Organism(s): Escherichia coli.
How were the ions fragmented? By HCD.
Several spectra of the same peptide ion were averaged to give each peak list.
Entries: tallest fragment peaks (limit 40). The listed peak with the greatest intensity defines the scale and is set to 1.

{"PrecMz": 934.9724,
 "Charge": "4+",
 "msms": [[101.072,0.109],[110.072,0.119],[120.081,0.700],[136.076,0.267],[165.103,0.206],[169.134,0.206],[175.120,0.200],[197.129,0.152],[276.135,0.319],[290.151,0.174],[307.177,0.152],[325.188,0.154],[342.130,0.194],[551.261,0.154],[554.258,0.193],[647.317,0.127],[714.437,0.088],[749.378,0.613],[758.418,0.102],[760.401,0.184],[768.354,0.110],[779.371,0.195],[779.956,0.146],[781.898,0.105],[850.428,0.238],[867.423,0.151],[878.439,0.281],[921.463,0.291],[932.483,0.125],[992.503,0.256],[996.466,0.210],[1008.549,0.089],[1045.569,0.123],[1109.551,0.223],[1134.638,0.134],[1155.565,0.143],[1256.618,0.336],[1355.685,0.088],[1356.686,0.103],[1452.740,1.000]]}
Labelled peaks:
175.12: y1
749.38: y6
850.43: y7
921.46: y8
992.50: y9
1155.57: y10
760.40: b7
551.26: b10 2+
1356.69: b13
1452.74: b14-NH3
169.13: int(PV-CO)
197.13: int(PV)
325.19: int(PVQ)
342.13: int(PED)
101.07: imm. Q
120.08: imm. F
136.08: imm. Y
Best match: IFKNDAAPEDIAAIVIEPVQGEGGFYAATPAFMQR
Certainty: 0.90
Calculated monoisotopic mass: 3735.8607 Da; Share of listed intensity explained: 57%; Backbone bonds with an ion: 9 of 34; Order not shown by the fragments: I1-A7, P8-D10, I11-A13, I14-F25, P30-Q34